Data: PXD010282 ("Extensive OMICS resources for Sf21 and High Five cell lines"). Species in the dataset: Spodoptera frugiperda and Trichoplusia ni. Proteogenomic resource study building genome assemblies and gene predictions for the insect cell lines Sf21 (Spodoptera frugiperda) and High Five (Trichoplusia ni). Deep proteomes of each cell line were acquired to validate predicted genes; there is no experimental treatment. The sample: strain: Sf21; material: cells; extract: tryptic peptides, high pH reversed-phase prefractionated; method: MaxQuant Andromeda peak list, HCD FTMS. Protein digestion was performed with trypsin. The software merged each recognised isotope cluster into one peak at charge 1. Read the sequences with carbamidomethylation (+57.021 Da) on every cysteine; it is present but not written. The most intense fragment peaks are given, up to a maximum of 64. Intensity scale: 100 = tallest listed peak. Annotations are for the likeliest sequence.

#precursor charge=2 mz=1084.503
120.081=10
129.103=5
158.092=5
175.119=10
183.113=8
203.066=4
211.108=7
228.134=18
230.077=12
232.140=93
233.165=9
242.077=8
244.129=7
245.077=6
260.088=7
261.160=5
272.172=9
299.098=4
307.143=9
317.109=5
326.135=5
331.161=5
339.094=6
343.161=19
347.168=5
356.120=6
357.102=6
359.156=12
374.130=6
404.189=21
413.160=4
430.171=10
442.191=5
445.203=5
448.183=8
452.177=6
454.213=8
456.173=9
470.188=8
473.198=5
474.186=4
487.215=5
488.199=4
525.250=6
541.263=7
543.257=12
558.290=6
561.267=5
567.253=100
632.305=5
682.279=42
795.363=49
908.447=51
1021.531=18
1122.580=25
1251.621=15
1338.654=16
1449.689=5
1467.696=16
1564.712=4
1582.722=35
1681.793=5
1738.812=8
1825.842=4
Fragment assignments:
* 175.119 = y1+ +R
* 232.140 = y2+ +G
* 347.168 = y3+ +D
* 404.189 = y4+ +G
* 567.253 = y5+ +Y
* 682.279 = y6+ +D
* 795.363 = y7+ +L
* 908.447 = y8+ +I
* 1021.531 = y9+ +I
* 1122.580 = y10+ +T
* 1251.621 = y11+ +E
* 1338.654 = y12+ +S
* 1467.696 = y13+ +E
* 1582.722 = y14+ +D
* 1681.793 = y15+ +V
* 1738.812 = y16+ +G
* 1825.842 = y17+ +S
* 228.134 = b2+ +LN
* 343.161 = b3+ +D
* 487.215 = b5+ +SG
* 158.092 = y1-NH3+
* 1449.689 = y13-H2O+
* 1564.712 = y14-H2O+
* 211.108 = b2-NH3+
* 326.135 = b3-NH3+
* 470.188 = b5-NH3+
* 203.066 = internal DS
* 230.077 = internal ND
* 242.077 = internal DSG-H2O
* 244.129 = internal SGV
* 245.077 = internal DE
* 260.088 = internal DSG
* 299.098 = internal NDS-H2O
* 317.109 = internal NDS
* 359.156 = internal DSGV
* 374.130 = internal NDSG
Leading candidate: LNDSGVDESETIILDYGDGR - almost certain
Modified residues: none
Formula: C90H142N24O38
Matched intensity: 78%
Backbone bonds with an ion: 18 of 19
From protein: Trans-1,2-dihydrobenzene-1,2-diol dehydrogenase (SFRICE_009594, A0A2H1VG95)
Taxon: Spodoptera frugiperda
Residues whose order the peaks leave open: L1-N2